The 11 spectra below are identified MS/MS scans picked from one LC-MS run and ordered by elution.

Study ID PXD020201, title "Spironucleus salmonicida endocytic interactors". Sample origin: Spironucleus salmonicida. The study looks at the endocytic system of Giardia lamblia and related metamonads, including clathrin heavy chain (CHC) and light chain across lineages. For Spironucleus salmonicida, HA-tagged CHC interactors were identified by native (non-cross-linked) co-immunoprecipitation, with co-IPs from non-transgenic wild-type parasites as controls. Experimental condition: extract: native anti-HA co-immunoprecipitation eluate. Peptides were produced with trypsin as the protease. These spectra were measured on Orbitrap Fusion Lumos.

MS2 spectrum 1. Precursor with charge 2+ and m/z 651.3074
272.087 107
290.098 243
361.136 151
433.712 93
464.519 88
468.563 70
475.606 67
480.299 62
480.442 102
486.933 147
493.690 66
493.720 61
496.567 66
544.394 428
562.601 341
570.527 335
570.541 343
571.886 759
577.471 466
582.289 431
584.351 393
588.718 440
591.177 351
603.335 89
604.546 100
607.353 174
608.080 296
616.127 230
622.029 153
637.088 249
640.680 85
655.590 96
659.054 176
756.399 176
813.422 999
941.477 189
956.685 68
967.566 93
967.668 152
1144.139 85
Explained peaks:
584.351: y5
756.399: y7
813.422: y8
941.477: y9
290.098: b3
361.136: b4
272.087: b3-H2O
Hits:
#1 SSDAQGGDAPLQR, 0.90

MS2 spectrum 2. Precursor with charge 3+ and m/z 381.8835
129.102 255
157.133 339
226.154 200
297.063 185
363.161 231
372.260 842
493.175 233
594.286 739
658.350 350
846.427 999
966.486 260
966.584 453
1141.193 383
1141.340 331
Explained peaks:
372.260: y3
658.350: y6
846.427: y8
129.102: y1-H2O
157.133: a2
226.154: internal-PK
Hits:
#1 LALSTGNDPKK, 0.90

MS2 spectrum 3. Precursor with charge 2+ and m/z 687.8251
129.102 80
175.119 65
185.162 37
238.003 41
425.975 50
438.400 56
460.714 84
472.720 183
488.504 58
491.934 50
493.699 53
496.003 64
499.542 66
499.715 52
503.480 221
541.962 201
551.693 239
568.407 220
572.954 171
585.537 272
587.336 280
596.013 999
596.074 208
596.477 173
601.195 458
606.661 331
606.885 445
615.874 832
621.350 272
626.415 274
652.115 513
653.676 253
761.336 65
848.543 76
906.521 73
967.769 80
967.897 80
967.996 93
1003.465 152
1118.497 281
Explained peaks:
175.119: y1
761.336: y6
1003.465: y8
1118.497: y9
Hits:
#1 KQDLELDDNER, 0.90

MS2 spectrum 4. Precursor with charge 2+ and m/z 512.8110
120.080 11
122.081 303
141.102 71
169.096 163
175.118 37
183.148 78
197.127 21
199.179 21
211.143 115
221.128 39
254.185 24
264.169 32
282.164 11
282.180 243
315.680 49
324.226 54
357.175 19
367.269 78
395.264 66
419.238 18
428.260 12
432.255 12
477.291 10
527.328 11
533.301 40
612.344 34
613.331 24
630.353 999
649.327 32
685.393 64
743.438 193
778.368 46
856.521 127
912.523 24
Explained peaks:
175.118: y1
432.255: y4
533.301: y5
630.353: y6
315.680: y6 2+
743.438: y7
856.521: y8
477.291: y9 2+
169.096: b2
282.180: b3
395.264: b4
612.344: y6-H2O
613.331: y6-NH3
264.169: b3-H2O
141.102: a2
254.185: a3
367.269: a4
183.148: internal-PI-CO
211.143: internal-PI
324.226: internal-PII
357.175: internal-PTSA
Hits:
#1 APIIPTSAVR, 0.99

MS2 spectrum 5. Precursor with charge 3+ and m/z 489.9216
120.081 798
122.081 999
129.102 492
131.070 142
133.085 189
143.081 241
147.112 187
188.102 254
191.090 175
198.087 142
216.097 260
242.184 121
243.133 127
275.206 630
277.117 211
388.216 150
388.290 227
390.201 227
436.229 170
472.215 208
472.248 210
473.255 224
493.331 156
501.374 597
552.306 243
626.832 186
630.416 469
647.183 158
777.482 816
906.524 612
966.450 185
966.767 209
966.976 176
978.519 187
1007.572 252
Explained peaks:
147.112: y1
275.206: y2
388.290: y3
501.374: y4
630.416: y5
777.482: y6
906.524: y7
1007.572: y8
626.832: y10 2+
216.097: b2
129.102: y1-H2O
552.306: y9-H2O 2+
198.087: b2-H2O
188.102: a2
242.184: internal-IK
243.133: internal-EL
277.117: internal-EF
390.201: internal-FEL
120.081: imm(F)
Hits:
#1 NTMNTEFELIKK, 0.99

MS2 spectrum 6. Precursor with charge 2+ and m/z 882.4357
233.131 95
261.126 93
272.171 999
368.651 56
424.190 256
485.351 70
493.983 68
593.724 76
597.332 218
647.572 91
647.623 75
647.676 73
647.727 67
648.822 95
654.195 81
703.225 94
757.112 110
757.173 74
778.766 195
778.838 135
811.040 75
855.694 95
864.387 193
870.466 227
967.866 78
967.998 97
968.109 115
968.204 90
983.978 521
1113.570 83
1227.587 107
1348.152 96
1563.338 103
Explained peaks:
272.171: y2
597.332: y5
870.466: y8
1227.587: y11
261.126: b2
424.190: b3
233.131: a2
Hits:
#1 M(ox)IYLDNQATTPIDPR, 0.90

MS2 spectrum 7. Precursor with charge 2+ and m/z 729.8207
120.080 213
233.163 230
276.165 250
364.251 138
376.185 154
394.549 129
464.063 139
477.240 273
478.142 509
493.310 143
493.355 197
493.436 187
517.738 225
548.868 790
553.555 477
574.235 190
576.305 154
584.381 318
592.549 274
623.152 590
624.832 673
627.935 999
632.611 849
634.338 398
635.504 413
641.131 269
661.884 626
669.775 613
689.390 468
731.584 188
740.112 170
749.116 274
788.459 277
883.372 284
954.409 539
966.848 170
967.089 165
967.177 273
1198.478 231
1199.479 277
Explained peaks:
276.165: y2
883.372: y7
954.409: y8
1198.478: y10
376.185: b3
233.163: a2
120.080: imm(F)
1199.479: y10 M+1
Hits:
#1 FLDEAFETDDTR, 0.90

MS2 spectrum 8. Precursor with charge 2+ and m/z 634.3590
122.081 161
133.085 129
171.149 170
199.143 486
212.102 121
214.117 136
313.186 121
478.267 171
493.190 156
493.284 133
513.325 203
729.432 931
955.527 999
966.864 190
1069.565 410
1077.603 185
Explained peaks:
729.432: y6
955.527: y8
478.267: y8 2+
1069.565: y9
199.143: b2
313.186: b3
171.149: a2
212.102: internal-NP
214.117: internal-VN
Hits:
#1 VVNPEPLQMLK, 0.90

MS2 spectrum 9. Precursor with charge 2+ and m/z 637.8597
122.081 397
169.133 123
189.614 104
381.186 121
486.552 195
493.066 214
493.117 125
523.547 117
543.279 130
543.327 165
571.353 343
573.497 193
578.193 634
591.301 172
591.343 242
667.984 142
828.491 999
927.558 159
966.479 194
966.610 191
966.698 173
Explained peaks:
571.353: y5
828.491: y8
927.558: y9
Hits:
#1 YSPVSAVSLVPR, 0.90

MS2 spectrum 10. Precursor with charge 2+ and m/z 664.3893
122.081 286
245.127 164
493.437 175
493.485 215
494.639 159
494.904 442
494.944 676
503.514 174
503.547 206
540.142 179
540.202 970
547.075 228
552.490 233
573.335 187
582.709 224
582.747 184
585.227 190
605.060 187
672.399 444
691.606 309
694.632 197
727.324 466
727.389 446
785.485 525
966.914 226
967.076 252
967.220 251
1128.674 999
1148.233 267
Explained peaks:
573.335: y5
672.399: y6
785.485: y7
1128.674: y10
Hits:
#1 AQPFVIVLSPTR, 0.90

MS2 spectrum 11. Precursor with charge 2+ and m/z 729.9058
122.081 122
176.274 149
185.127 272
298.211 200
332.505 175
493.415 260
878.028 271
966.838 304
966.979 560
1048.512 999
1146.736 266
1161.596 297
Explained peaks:
1048.512: y8
1161.596: y9
185.127: b2
298.211: b3
Hits:
#1 IALLDFNLQQQR, 0.90